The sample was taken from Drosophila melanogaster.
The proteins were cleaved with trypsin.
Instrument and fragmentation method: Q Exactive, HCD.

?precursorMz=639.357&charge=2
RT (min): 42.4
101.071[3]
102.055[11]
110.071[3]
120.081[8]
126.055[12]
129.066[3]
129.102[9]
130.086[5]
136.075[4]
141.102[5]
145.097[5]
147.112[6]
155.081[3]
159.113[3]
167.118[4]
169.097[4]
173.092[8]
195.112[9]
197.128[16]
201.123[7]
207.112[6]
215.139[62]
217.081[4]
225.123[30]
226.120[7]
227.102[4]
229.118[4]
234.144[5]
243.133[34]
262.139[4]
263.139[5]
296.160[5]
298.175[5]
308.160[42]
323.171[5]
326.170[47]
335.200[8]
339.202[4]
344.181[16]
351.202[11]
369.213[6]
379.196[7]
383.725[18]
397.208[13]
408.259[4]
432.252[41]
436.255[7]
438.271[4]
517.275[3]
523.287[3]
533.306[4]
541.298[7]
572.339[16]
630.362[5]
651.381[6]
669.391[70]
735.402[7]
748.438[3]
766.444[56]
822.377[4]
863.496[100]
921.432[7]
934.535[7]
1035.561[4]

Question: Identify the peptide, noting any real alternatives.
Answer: ELTAPPPPQISK (0.99)

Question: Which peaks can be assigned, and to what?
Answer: 101.071 Imm-Q; 102.055 a1; 129.102 y1-H2O; 130.086 y1-NH3; 141.102 int(AP-CO); 145.097 int(TA-CO); 147.112 y1; 155.081 int(TA-H2O); 167.118 int(PP-CO); 169.097 int(AP); 173.092 int(TA); 195.112 int(PP); 201.123 int(IS); 215.139 a2; 225.123 b2-H2O; 226.120 int(PQ); 234.144 y2; 243.133 b2; 323.171 int(PPQ); 326.170 b3-H2O; 335.200 y6^2; 339.202 int(PQI); 344.181 b3; 383.725 y7^2; 397.208 b4-H2O; 432.252 y8^2; 436.255 int(PPQI); 517.275 int(PPPPQ); 523.287 int(PPQIS); 533.306 int(PPPQI); 572.339 y5; 630.362 int(PPPPQI); 651.381 y6-H2O; 669.391 y6; 748.438 y7-H2O; 766.444 y7; 863.496 y8; 934.535 y9

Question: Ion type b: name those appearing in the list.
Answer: b2 and b3.

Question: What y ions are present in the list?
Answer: y1, y2, y5, y6, y7, y8 and y9.

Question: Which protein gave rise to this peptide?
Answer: LD23187p (Dmel\CG6686, Q95TU2), residues 197 to 208.

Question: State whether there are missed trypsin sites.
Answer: None were missed.